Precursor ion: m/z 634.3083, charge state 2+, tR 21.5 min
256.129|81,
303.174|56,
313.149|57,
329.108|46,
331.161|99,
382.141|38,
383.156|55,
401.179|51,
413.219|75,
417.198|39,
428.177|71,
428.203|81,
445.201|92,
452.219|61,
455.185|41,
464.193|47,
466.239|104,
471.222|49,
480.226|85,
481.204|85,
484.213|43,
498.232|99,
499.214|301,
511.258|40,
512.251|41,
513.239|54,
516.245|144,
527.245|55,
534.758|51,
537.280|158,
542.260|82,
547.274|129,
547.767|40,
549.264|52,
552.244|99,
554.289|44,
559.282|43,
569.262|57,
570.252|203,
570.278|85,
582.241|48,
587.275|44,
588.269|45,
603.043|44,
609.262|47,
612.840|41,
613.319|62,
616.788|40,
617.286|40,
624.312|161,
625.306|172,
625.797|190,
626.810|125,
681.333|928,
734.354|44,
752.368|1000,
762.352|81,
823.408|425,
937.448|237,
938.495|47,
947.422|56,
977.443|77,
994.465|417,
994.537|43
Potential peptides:
* SSVGNAAGSAYQR, probability 0.99
Formula: C51H82N18O20; Calculated monoisotopic mass: 1266.5953 Da; Intensity explained: 72%; Cleavages seen: 10 of 12; Observed mass: 1266.602 Da
Peak annotations:
* 256.129 = b3-H2O
* 303.174 = y2
* 313.149 = b4-H2O
* 331.161 = b4
* 428.177 = b5-NH3
* 445.201 = b5
* 466.239 = y3
* 498.232 = b6-H2O
* 499.214 = b6-NH3
* 516.245 = b6
* 537.280 = y4
* 547.274 = y11^2
* 559.282 = a7
* 569.262 = b7-H2O
* 570.252 = b7-NH3
* 587.275 = b7
* 624.312 = y5
* 625.306 = parent-H2O^2
* 625.797 = parent-NH3^2
* 681.333 = y6
* 734.354 = y7-H2O
* 752.368 = y7
* 823.408 = y8
* 937.448 = y9
* 947.422 = b11-H2O
* 977.443 = y10-NH3
* 994.465 = y10

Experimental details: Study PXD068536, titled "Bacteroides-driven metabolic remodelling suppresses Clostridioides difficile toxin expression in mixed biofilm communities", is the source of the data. The sample under study is from Phocaeicola dorei CL02T00C15. Recorded for this sample: strain: CL02T00C15; medium: SAB+ broth. Cleaved with trypsin. The measurements were made on timsTOF Pro.